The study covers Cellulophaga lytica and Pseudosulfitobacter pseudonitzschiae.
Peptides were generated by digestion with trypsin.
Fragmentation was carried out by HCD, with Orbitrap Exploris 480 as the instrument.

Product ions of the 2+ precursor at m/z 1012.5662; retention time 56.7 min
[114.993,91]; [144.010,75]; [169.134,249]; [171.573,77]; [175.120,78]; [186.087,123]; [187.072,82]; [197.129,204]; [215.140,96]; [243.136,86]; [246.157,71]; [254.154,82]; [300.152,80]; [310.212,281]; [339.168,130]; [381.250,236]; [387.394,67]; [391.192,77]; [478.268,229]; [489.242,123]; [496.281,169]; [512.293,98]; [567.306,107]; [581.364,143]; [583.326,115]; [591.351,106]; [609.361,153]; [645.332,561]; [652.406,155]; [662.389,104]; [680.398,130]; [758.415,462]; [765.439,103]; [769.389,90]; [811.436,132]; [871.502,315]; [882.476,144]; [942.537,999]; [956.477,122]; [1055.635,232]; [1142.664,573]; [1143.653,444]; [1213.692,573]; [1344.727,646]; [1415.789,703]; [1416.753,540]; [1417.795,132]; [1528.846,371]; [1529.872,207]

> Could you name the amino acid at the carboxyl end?
Arginine, R.

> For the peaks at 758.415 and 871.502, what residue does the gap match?
Gap of 113.087 observed, consistent with residue mass 113.084 for leucine or isoleucine (L/I).

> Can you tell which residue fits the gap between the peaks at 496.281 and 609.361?
A gap of 113.080 fits leucine or isoleucine (L/I), residue mass 113.084.

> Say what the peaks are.
  175.120 y1 +R
  246.157 y2 +A
  489.242 y4 +NE
  645.332 y6 +GV
  758.415 y7 +I
  871.502 y8 +I
  942.537 y9 +A
  1055.635 y10 +I
  1142.664 y11 +S
  1213.692 y12 +A
  1344.727 y13 +M
  1415.789 y14 +A
  1528.846 y15 +L
  187.072 b2 +EG
  300.152 b3 +L
  496.281 b5 +PV
  609.361 b6 +L
  680.398 b7 +A
  811.436 b8 +M
  882.476 b9 +A
  478.268 b5-H2O
  591.351 b6-H2O
  662.389 b7-H2O
  581.364 a6
  652.406 a7
  169.134 internal-PV-CO
  197.129 internal-PV
  310.212 internal-LPV
  381.250 internal-PVLA
  512.293 internal-PVLAM
  583.326 internal-PVLAMA

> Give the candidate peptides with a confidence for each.
EGLPVLAMASIAIIGVNEAR [firm]

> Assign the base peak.
mz=942.537; ion=y9; description=the last 9 residues (AIIGVNEAR), charge 1+